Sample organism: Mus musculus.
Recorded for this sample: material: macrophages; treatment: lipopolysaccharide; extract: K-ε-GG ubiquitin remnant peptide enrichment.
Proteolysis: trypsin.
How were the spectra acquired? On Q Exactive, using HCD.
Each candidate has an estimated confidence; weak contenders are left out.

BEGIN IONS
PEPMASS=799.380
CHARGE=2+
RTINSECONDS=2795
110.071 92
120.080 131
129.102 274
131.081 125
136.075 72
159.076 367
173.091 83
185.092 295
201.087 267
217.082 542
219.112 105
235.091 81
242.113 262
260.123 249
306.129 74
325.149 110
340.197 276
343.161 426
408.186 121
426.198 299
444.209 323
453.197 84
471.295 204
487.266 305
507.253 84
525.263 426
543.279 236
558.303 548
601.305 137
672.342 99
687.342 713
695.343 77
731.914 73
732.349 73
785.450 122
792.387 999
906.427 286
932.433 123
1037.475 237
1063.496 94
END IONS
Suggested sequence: SATTTVMNPK(gg)FAES (confident)
PTMs: a diglycine remnant of ubiquitin on K10
Elemental formula: C67H108N18O25S
Monoisotopic mass: 1596.7454 Da
Organism: Mus musculus
Neutral mass: 1596.745 Da
Residues the ladder does not order: S1-A2, T4-V6, P9-K10, E13-S14
Matched peaks: imm. F at 120.080 | a2 at 131.081 | b2 at 159.076 | AT internal at 173.091 | AE internal at 201.087 | y2-18 at 217.082 | FA internal at 219.112 | y2 at 235.091 | b3-18 at 242.113 | b3 at 260.123 | y3 at 306.129 | PK(gg) internal at 340.197 | b4-18 at 343.161 | b5-18 at 444.209 | y4 at 453.197 | PK(gg)F internal at 487.266 | b6-18 at 543.279 | PK(gg)FA internal at 558.303 | NPK(gg)F internal at 601.305 | PK(gg)FAE internal at 687.342 | y6 at 792.387 | y7 at 906.427 | y8 at 1037.475